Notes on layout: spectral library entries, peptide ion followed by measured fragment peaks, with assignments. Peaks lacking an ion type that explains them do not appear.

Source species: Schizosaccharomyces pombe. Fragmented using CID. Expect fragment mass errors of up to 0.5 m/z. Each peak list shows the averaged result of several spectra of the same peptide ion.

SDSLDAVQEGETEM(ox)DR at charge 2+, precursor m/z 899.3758
437.20;15 [y3]  518.30;11 [b5]  571.30;15 [b6-H2O]  667.20;51 [y5]  670.30;17 [b7-H2O]  688.40;31 [b7]  796.30;14 [y6]  798.30;25 [b8-H2O or y14^2]  816.30;13 [b8]  853.30;92 [y7]
927.30;14 [b9-H2O]  945.40;27 [b9]  946.50;11 [b9 13C]  964.40;13 [y8-H2O]  982.30;64 [y8]  1093.40;40 [y9-NH3]  1094.50;15 [y9-NH3 13C]  1110.40;100 [y9]  1111.50;27 [y9 13C]  1131.40;28 [b11]
1209.40;38 [y10]  1210.40;12 [y10 13C]  1214.50;11 [b12-H2O]  1232.40;11 [b12]  1280.50;27 [y11]  1281.50;13 [y11 13C]  1361.50;12 [b13]  1395.50;20 [y12]  1508.60;10 [y13 or b14]
Match confidence: secure

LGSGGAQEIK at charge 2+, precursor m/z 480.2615
260.30;4 [y2]  386.20;21 [y8-H2O^2]  395.30;7 [y8^2]  471.30;100 [p-H2O^2]  517.20;2 [y4]  588.50;3 [y5]  645.40;4 [y6]  682.40;3 [b8-H2O]  700.30;3 [b8]  702.30;4 [y7]
789.40;9 [y8]  790.50;2 [y8 13C]  795.40;3 [b9-H2O]  813.40;3 [b9]  846.50;2 [y9]
Match confidence: secure

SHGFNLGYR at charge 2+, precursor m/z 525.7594
225.10;33 [b2]  395.30;5 [y3]  482.30;12 [y8^2]  508.40;100 [y4]  509.40;7 [y4 13C]  516.40;68 [p-H2O^2]  622.30;7 [y5]  656.20;4 [b6]  769.30;10 [y6]  826.40;87 [y7]
827.40;35 [y7 13C]
Match confidence: secure

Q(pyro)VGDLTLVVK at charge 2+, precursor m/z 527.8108
246.20;12 [y2]  345.20;7 [y3]  383.20;17 [b4]  458.50;14 [y4]  479.40;8 [b5-NH3]  496.30;21 [b5]  497.20;9 [b5 13C]  518.70;100 [p-H2O^2]  559.50;30 [y5]  579.20;8 [b6-H2O]
597.30;11 [b6]  672.60;24 [y6]  692.30;7 [b7-H2O]  710.60;7 [b7]  890.40;8 [b9-H2O]  908.40;35 [b9]
Match confidence: secure

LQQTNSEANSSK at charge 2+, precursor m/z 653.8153
242.20;23 [b2]  321.30;9 [y3]  435.30;7 [y4]  471.20;5 [b4]  506.10;20 [y5]  524.20;21 [y10-H2O^2]  533.50;13 [y10^2]  567.30;6 [b5-H2O]  588.40;11 [y11-H2O^2]  597.30;6 [y11^2]
617.30;12 [y6-H2O]  635.40;50 [y6]  644.60;99 [p-H2O^2]  722.30;35 [y7]  836.30;24 [y8]  937.30;36 [y9]  1047.40;13 [y10-H2O]  1048.50;24 [y10-NH3]  1049.40;13 [y10-NH3 13C]  1065.40;100 [y10]
1066.40;30 [y10 13C]
Match confidence: secure